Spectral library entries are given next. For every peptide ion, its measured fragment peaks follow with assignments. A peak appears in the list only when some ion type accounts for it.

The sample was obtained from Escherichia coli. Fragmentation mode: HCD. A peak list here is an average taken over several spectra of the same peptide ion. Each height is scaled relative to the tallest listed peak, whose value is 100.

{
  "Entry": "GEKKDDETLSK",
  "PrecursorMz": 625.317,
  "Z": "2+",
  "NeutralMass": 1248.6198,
  "ms2": [[129.1025, 100, "y1-H2O"], [234.1449, 43, "y2"], [532.2853, 35, "y9²⁺"], [935.4684, 32, "y8"], [807.3732, 25, "y7"], [147.1129, 19, "y1"], [216.1342, 10, "y2-H2O"], [130.0866, 10, "y1-NH3"], [1016.4889, 9, "b9"], [159.0767, 8, "a2"], [347.2293, 7, "y3"], [448.2772, 7, "y4"], [577.3200, 7, "y5"], [692.3463, 6, "y6"], [673.3145, 6, "b6"], [1063.5637, 5, "y9"], [523.7737, 5, "y9-NH3²⁺"], [187.0716, 5, "b2"], [587.8039, 4, "y10-H2O²⁺"], [903.4064, 4, "b8"], [917.4554, 4, "y8-H2O"], [802.3583, 4, "b7"], [998.4745, 4, "b9-H2O"], [1103.5233, 4, "b10"], [101.1078, 3, "immonium K"], [443.2611, 3, "b4"], [558.2880, 3, "b5"]]
}
Est. probability: 99%

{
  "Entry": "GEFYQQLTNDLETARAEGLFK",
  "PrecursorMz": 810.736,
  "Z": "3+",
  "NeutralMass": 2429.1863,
  "ms2": [[215.1392, 100, "int. LT"], [782.9021, 85, "y14²⁺"], [839.4455, 77, "y15²⁺"], [958.9913, 69, "y17-NH3²⁺"], [334.1400, 67, "b3"], [894.9624, 61, "y16-NH3²⁺"], [903.4741, 58, "y16²⁺"], [187.0718, 52, "b2"], [294.1819, 42, "y2"], [283.1443, 40, "int. FY-CO"], [732.3786, 34, "y13²⁺"], [967.5098, 30, "y17²⁺"], [292.1294, 30, "int. YQ"], [894.4645, 27, "y16-H2O²⁺"], [1049.0352, 24, "y18²⁺"], [197.1288, 24, "int. LT-H2O"], [992.5543, 23, "y9"], [1121.5935, 23, "y10"], [1234.6788, 22, "y11"], [958.5002, 21, "y17-H2O²⁺"], [1564.7968, 21, "y14"], [617.8421, 20, "y11²⁺"], [464.2875, 20, "y4"], [242.1503, 18, "int. QL"], [257.1250, 15, "int. QQ"], [1463.7469, 15, "y13"], [243.1347, 14, "int. LE"], [311.1391, 14, "int. FY"]]
}
Est. probability: 99%

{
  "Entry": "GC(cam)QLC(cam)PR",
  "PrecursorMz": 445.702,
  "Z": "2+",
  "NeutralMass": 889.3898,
  "ms2": [[673.3451, 100, "y5"], [175.1192, 86, "y1"], [545.2875, 68, "y4"], [272.1717, 63, "y2"], [432.2015, 45, "y3"], [255.1450, 39, "y2-NH3"], [218.0595, 37, "b2"], [656.3202, 37, "y5-NH3"], [158.0924, 21, "y1-NH3"], [133.0430, 20, "immonium C(cam)"], [190.0642, 18, "a2"], [415.1762, 11, "y3-NH3"]]
}
Est. probability: 99%

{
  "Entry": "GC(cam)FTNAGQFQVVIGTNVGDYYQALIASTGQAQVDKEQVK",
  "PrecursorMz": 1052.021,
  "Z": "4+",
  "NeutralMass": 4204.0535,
  "ms2": [[1206.6124, 100, "y22²⁺"], [1488.7672, 67, "y14"], [1392.6956, 57, "y26²⁺ 13C"], [1417.7292, 43, "y13"], [1392.2129, 37, "y26²⁺"], [1601.8506, 35, "y15"], [1383.6898, 34, "y26-NH3²⁺"], [651.2544, 31, "b6"], [1313.6572, 30, "y12-NH3"], [631.3820, 29, "y5"], [1210.5369, 28, "b11"], [1229.6440, 27, "y11"], [746.4031, 26, "y6"], [1039.0496, 26, "y19²⁺"], [1256.1321, 25, "y23²⁺"], [1448.7441, 24, "y27²⁺"], [634.2328, 24, "b6-NH3"], [1111.4709, 22, "b10"], [1714.9210, 19, "y16"], [1330.6906, 19, "y12"], [957.5125, 19, "y18²⁺"], [1193.5112, 17, "b11-NH3"], [1313.1616, 17, "y24²⁺"], [365.1280, 17, "b3"], [801.4278, 15, "y15²⁺"], [1383.1990, 15, "y26-H2O²⁺"], [1178.0929, 14, "y21²⁺"], [1439.7252, 13, "y27-H2O²⁺"], [1363.6840, 13, "y25²⁺"], [973.5209, 12, "y8"], [744.8872, 10, "y14²⁺"]]
}
Est. probability: 99%

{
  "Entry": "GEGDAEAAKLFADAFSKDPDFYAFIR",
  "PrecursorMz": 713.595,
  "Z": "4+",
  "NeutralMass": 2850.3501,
  "ms2": [[1028.5280, 100, "y8"], [1143.5551, 37, "y9"], [816.4461, 26, "y6"], [506.3132, 25, "y4"], [669.3767, 19, "y5"], [244.0950, 16, "b3"], [216.1358, 15, "int. SK"], [882.4246, 15, "y15²⁺ 13C"], [955.4668, 13, "y16²⁺"], [200.1409, 12, "int. AK"], [1358.6847, 12, "y11"], [435.2757, 12, "y3"], [244.1302, 12, "int. KD"], [1012.0084, 11, "y17²⁺"], [881.9320, 10, "y15²⁺"], [889.1155, 10, "y24³⁺"], [788.8987, 10, "y13²⁺"], [931.4743, 9, "y7"], [216.0997, 9, "a3"], [1271.6495, 8, "y10"], [514.7711, 8, "y8²⁺"], [679.8451, 8, "y11²⁺"], [331.1640, 7, "int. SKD"], [1089.5287, 7, "b11"], [636.3286, 7, "y10²⁺"], [753.3786, 7, "y12²⁺"], [942.4600, 6, "b10"], [478.2323, 6, "int. FSKD"], [359.1222, 6, "b4"], [1076.0533, 5, "y18²⁺"], [1111.5822, 5, "y19²⁺"], [258.1104, 5, "int. ADA"], [341.1115, 5, "b4-H2O"]]
}
Est. probability: 99%